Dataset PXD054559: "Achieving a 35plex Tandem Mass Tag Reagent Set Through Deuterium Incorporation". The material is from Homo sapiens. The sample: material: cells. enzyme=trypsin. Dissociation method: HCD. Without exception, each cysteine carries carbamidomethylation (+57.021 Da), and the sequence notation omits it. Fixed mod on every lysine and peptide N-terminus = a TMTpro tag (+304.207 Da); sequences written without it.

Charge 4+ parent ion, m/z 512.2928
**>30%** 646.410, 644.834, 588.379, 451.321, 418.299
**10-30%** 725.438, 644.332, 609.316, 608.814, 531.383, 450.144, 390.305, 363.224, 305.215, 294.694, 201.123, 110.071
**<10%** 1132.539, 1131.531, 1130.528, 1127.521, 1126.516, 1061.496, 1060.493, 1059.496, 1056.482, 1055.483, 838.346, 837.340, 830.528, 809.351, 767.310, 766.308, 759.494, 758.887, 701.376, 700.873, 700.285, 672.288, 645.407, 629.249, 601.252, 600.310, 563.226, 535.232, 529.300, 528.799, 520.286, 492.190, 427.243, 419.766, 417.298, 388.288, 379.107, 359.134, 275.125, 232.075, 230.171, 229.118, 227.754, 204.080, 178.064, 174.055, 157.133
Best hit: LLDIACW[Dioxidation]IHHK, good
PTMs: dioxidation on W7
Error: +2.1 ppm
Intensity explained: 79%
Precursor neutral mass: 2045.142 Da
Annotation: 110.071 -> imm(H), 201.123 -> internal LD-CO, 204.080 -> internal AC-CO, 229.118 -> internal LD, 232.075 -> internal AC, 275.125 -> internal HH, 294.694 -> y2(2+), 305.215 -> whole tag, 363.224 -> y3(2+), 379.107 -> internal CW[Dioxidation], 390.305 -> a1, 418.299 -> b1, 419.766 -> y4(2+), 450.144 -> internal ACW[Dioxidation], 451.321 -> y1, 492.190 -> internal CW[Dioxidation]I, 520.286 -> y5-NH3(2+), 528.799 -> y5(2+), 531.383 -> b2, 563.226 -> internal IACW[Dioxidation], 588.379 -> y2, 608.814 -> y6(2+), 609.316 -> y6(2+)+i, 629.249 -> internal CW[Dioxidation]IH, 644.332 -> y7(2+), 646.410 -> b3, 700.873 -> y8(2+), 725.438 -> y3, 759.494 -> b4, 830.528 -> b5